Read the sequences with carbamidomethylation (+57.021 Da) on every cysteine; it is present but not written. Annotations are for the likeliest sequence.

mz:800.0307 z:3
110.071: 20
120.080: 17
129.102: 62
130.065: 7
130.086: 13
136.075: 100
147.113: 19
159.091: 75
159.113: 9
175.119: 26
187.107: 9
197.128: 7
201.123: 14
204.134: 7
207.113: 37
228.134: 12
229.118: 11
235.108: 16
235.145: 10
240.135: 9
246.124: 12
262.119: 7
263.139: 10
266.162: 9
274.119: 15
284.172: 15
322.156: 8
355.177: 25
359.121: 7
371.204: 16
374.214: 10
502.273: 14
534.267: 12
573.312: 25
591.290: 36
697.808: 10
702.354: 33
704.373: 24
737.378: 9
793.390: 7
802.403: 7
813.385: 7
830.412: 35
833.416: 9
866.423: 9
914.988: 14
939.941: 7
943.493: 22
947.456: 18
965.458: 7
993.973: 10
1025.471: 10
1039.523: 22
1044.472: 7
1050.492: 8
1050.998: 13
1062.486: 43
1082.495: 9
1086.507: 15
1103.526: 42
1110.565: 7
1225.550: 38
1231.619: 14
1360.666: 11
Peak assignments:
- 175.12: y1
- 374.21: y3
- 502.27: y4
- 573.31: y5
- 702.35: y6
- 830.41: y7
- 943.49: y8
- 1103.53: y9
- 1231.62: y10
- 1360.67: y11
- 737.38: y12(2+)
- 866.42: y14(2+)
- 939.94: y15(2+)
- 1025.47: y17(2+)
- 1082.50: y18(2+)
- 235.11: b2
- 813.39: y7-NH3
- 1086.51: y9-NH3
- 793.39: y13-NH3(2+)
- 1050.49: y18-CH4SO(2+)
- 207.11: a2
- 136.08: imm(Y)
- 1051.00: y18-CH4SO(2+) 13C
Top candidate: YANGNM[+15.9949]EELEKCLQEAQAQR (confidence 99%)
PTMs: oxidation on M6; Molecular formula: C97H156N30O37S2; Theoretical neutral mass: 2397.0689 Da

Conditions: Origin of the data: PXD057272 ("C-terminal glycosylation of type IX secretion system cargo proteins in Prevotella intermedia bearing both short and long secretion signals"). Sample organism: Prevotella intermedia ATCC 25611 = DSM 20706. Recorded for this sample: strain: ATCC 25611; medium: brain-heart infusion and tryptic soy broth with hemin, vitamin K and cysteine; time: 24 h growth. Digest: trypsin. Acquired on Orbitrap Fusion Lumos.